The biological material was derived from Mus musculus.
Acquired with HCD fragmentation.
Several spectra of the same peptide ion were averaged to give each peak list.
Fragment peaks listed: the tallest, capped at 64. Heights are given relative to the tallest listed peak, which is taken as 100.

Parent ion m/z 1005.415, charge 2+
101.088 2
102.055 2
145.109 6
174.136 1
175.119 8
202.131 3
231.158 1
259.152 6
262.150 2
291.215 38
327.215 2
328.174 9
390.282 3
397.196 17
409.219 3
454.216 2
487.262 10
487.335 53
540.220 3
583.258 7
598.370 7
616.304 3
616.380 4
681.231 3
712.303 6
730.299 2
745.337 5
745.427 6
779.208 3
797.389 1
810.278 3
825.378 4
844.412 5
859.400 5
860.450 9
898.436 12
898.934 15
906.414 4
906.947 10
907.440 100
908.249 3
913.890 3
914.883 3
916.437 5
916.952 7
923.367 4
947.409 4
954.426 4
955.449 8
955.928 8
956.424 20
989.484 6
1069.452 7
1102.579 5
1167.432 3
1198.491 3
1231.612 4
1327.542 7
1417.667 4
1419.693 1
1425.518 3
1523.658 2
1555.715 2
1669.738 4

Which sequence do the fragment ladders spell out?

The precursor sits at m/z 1005.415 with charge 2+, so the neutral mass is 2008.815 Da.

Here is the y series, read from the C-terminus and starting from water plus a proton (19.018):
y1 291.215: +272.197 = K(+144.10)
y2 390.282: +99.067 = V
y3 487.335: +97.053 = P
y4 616.380: +129.045 = E
y5 745.427: +129.047 = E
y6 860.450: +115.023 = D
y7 989.484: +129.034 = E
y8 1102.579: +113.095 = L/I
y9 1231.612: +129.033 = E
y11 1417.667: +186.055 = a mass that would fit A + D, or E + G
MH+ - last y ion: 592.16 = unidentified residues

b ladder, read from the N-terminal end, beginning with a proton (1.007):
b1 202.131: +201.124 = G with the terminal +144.10
b2 259.152: +57.021 = G
b? 779.208: +520.056 = unidentified residues
b? 908.249: +129.041 = E

Given the precursor mass, the b ion at 259.152 and the y ion at 1417.667 break bonds that are 334.01 apart: unidentified residues

Together the steps give [iTRAQ4plex]-GG[334.01][186.055]ELEDEEPVK[iTRAQ4plex], with each open stretch written as its mass. Any L could be I.

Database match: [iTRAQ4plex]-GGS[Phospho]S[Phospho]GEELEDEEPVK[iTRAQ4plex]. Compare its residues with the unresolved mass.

Gap 334.01 -> S[Phospho]S[Phospho] (333.997)
Gap 186.055 -> GE (186.064)
Peptide mass: 2008.816 Da (calculated).

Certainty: 99%
Interpreted peaks:
291.215: y1+
390.282: y2+
487.335: y3+
616.380: y4+
745.427: y5+
860.450: y6+
989.484: y7+
1102.579: y8+
1231.612: y9+
616.304: y9++
1417.667: y11+
202.131: b1+
259.152: b2+
779.208: b6+
908.249: b7+
598.370: y4-H2O+
328.174: b3-H3PO4+
681.231: b6-H3PO4+
810.278: b7-H3PO4+
923.367: b8-H3PO4+
1167.432: b10-H3PO4+
1425.518: b12-H3PO4+
174.136: a1+
231.158: a2+
956.424: precursor-H3PO4++
102.055: E immonium
145.109: whole tag